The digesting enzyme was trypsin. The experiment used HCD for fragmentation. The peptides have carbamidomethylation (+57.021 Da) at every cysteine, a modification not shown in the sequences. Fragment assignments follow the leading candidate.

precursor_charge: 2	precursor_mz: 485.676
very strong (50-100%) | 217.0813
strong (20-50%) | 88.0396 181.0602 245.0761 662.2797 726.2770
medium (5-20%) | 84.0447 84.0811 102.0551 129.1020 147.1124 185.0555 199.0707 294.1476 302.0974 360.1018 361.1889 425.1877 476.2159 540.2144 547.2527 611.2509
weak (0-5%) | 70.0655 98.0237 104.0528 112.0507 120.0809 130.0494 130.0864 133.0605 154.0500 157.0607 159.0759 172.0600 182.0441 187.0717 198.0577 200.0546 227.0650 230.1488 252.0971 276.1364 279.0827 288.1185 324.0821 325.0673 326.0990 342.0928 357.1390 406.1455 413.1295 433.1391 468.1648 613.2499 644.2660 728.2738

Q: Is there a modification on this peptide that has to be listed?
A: Affirmative: oxidation on M7.

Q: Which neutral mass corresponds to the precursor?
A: M = (m/z − 1.00728) × 2 = 969.337 Da.

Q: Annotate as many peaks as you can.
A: {"y1": 147.11, "y2": 294.15, "y3": 425.19, "y4": 540.21, "y5": 611.25, "y6": 726.28, "b2": 245.08, "b3": 360.10, "y1-H2O": 129.10, "y1-NH3": 130.09, "y2-CH4SO": 230.15, "y2-H2O": 276.14, "y3-CH4SO": 361.19, "y4-CH4SO": 476.22, "y5-CH4SO": 547.25, "y6-CH4SO": 662.28, "b2-H2O": 227.07, "b3-H2O": 342.09, "b4-H2O": 413.13, "a1": 88.04, "a2": 217.08, "internal DA-CO": 159.08, "internal DA": 187.07, "internal MM(ox)": 279.08, "internal DAD": 302.10, "internal DADM": 433.14, "E-H2O immonium": 84.04, "K-NH3 immonium": 84.08, "E immonium": 102.06, "M immonium": 104.05}

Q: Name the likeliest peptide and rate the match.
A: DEDADMM(ox)K 98%

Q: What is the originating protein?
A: Splicing factor C9orf78 (C9orf78, Q9NZ63), residues 110 to 117.

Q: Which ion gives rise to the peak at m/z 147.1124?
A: Identity of m/z 147.1124: y1 - the last residue (K), charge 1+.